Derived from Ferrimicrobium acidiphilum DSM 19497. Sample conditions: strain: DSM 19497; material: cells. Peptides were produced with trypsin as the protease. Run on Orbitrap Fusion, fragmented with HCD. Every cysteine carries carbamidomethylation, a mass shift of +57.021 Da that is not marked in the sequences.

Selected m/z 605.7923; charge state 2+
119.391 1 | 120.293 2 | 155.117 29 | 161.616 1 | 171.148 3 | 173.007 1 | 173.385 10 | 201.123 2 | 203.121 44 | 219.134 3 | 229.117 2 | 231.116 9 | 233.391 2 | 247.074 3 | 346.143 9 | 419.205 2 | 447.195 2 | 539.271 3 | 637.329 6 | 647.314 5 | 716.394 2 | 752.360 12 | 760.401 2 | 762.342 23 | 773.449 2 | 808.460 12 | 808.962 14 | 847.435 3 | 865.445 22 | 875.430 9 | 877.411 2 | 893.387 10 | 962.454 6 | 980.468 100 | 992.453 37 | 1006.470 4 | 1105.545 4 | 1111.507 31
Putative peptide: VMN[+0.9840]LDRFDLS - firm
Mass error: +0.1 ppm; Cleavages seen: 6 of 9; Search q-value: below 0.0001; Protein match: Catalase-peroxidase (katG, A0A0D8FQQ1); Organism: Ferrimicrobium acidiphilum; Neutral mass: 1209.570 Da
Annotated peaks: y2-H2O (201.123); a2 (203.121); y2 (219.134); N[+0.9840]L internal (229.117); b2 (231.116); MN[+0.9840] internal (247.074); b3 (346.143); DRF internal (419.205); y5 (637.329); y6 (752.360); y7-H2O (847.435); y7 (865.445); y8-H2O (962.454); y8 (980.468); b8 (992.453); y9 (1111.507)